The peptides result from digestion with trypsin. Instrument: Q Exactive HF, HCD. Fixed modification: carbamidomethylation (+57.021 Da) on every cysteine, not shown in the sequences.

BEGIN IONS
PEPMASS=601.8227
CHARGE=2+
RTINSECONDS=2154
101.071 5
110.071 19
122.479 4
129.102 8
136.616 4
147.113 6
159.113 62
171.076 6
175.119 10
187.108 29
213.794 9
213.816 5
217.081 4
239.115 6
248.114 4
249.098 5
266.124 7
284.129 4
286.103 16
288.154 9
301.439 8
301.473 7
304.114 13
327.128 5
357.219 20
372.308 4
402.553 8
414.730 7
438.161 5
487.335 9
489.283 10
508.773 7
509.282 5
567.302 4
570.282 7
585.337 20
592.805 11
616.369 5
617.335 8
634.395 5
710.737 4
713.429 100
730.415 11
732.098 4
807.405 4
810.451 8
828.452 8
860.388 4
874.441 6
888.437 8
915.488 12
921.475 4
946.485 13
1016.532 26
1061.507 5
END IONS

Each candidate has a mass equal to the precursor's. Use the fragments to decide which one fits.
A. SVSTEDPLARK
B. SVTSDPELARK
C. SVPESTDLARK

Choice B (SVTSDPELARK).

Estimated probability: 99%
Marked peaks:
713.429	y6
159.113	a2
187.108	b2
1016.532	y9
357.219	y6^2+
286.103	internal-TSD-18
304.114	internal-TSD
915.488	y8
288.154	b3
487.335	y4
828.452	y7
810.451	y7-18
129.102	y1-18
414.730	y7^2+
508.773	y9^2+
147.113	y1
616.369	y5